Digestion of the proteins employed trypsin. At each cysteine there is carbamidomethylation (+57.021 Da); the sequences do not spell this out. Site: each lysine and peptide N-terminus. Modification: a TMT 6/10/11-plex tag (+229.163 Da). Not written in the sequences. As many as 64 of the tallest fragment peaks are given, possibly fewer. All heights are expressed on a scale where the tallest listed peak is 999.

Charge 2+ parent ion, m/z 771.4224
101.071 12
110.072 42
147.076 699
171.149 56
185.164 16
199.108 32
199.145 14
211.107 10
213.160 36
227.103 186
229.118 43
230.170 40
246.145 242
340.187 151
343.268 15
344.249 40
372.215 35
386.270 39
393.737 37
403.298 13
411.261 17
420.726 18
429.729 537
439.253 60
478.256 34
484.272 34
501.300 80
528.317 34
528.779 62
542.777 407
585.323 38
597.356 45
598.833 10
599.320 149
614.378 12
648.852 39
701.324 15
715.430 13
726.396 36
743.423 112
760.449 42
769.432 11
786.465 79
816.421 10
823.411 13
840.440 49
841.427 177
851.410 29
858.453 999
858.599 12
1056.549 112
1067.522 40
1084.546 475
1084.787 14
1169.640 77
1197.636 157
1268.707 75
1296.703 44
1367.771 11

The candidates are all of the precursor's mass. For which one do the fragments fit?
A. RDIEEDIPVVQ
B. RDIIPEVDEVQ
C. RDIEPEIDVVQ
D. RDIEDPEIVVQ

Pick D, RDIEDPEIVVQ. Matched ions (b and y): 10 for A, 7 for B, 10 for C and 15 for D.

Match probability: 0.99
Peak assignments: 101.071: Q immonium, 147.076: y1, 171.149: internal VV-CO, 185.164: internal IV-CO, 199.108: internal PE-CO, 199.145: internal VV, 213.160: internal IV, 227.103: internal PE, 229.118: y2-NH3, 230.170: cleaved tag, 246.145: y2, 340.187: internal PEI, 386.270: b1, 420.726: b5-H2O²⁺, 429.729: b5²⁺, 439.253: internal PEIV, 478.256: b6²⁺, 484.272: b2-NH3, 501.300: b2, 542.777: b7²⁺, 597.356: b3-NH3, 599.320: b8²⁺, 614.378: b3, 648.852: b9²⁺, 715.430: a4, 726.396: b4-NH3, 743.423: b4, 840.440: b5-H2O, 841.427: b5-NH3, 858.453: b5, 1056.549: a7, 1067.522: b7-NH3, 1084.546: b7, 1169.640: a8, 1197.636: b8, 1268.707: a9, 1296.703: b9